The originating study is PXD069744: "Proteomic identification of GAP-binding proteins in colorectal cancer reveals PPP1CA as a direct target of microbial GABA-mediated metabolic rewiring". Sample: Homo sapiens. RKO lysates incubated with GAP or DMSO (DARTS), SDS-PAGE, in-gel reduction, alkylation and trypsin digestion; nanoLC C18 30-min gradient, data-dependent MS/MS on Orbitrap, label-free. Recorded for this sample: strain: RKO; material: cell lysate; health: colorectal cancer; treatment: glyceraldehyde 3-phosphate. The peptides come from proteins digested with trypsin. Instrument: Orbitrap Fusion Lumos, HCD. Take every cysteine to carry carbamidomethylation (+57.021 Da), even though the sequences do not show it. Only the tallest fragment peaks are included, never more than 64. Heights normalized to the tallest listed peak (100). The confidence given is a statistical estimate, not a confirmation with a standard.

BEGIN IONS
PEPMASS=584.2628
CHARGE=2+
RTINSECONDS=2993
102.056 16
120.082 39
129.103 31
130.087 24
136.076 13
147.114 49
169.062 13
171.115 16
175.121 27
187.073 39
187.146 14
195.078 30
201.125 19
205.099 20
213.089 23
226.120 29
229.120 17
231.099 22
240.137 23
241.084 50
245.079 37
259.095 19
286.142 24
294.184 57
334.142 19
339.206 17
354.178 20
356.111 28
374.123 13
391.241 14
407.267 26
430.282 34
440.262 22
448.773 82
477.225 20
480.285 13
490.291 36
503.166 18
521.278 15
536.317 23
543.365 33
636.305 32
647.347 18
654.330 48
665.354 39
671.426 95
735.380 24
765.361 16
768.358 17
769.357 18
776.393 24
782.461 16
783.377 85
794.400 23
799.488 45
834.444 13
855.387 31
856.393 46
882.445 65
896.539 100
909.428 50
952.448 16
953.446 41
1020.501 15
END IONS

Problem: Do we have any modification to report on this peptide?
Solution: No modifications to list.

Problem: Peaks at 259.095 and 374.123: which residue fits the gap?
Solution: The distance between the peaks is 115.028, which fits the residue mass of aspartate (D), 115.027.

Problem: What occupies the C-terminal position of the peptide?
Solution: Residue: lysine (K).

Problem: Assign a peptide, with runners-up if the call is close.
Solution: EEDEEELFK (99%)

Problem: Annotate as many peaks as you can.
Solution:
147.114  y1
294.184  y2
407.267  y3
536.317  y4
665.354  y5
794.400  y6
909.428  y7
259.095  b2
374.123  b3
503.166  b4
129.103  y1-H2O
130.087  y1-NH3
647.347  y5-H2O
776.393  y6-H2O
241.084  b2-H2O
356.111  b3-H2O
102.056  a1
231.099  a2
120.082  imm. F

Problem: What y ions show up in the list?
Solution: y1, y2, y3, y4, y5, y6 and y7.

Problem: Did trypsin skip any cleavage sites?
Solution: None.

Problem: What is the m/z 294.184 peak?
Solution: m/z 294.184: y2, the last 2 residues (FK), charge 1+.